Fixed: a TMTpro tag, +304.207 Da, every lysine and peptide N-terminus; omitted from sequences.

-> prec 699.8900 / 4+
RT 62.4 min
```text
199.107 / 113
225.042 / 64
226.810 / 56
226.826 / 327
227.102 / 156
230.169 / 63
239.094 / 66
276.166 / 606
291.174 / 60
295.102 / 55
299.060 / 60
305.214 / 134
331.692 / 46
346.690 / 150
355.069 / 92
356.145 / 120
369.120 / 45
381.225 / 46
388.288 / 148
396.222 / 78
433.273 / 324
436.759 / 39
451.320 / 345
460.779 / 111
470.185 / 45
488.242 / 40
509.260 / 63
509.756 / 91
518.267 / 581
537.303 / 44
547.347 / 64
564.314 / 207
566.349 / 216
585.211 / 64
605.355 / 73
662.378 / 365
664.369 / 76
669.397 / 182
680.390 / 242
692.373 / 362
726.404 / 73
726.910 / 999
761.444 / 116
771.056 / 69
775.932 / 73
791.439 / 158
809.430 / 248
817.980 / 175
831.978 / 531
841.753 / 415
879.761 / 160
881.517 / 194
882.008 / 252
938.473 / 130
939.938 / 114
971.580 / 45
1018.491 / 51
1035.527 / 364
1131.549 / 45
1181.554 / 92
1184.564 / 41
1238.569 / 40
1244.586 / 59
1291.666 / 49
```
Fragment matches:
- y1 +K, 451.320
- y2 +D, 566.349
- y3 +N, 680.390
- y4 +E, 809.430
- y5 +E, 938.473
- y6 +P, 1035.527
- y6^2, 518.267
- b1 +Q, 433.273
- b2 +M, 564.314
- b3 +Q, 692.373
- b4 +V, 791.439
- b7^2 +GGK, 669.397
- b8^2 +D, 726.910
- b10^2 +PL, 831.978
- b11^2 +V, 881.517
- y3-18, 662.378
- y3-18^2, 331.692
- y6-18^2, 509.260
- y6-17^2, 509.756
- internal-PE-28, 199.107
- internal-PE, 227.102
- internal-PEE, 356.145
- internal-PEEN, 470.185
- internal-GKD, 605.355
- intact tag, 305.214
Peptide: QMQVGGKDPLVPEENDK
Confidence: high
Elemental formula: C103[13C]21H205N25[15N]6O38S
Error: -0.0 ppm
Backbone bonds with an ion: 13 of 16
Precursor neutral mass: 2795.531 Da
Residues the ladder does not order: G5-K7, P9-L10

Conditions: Proteins were subjected to digestion with trypsin. Spectra from Orbitrap Fusion Lumos.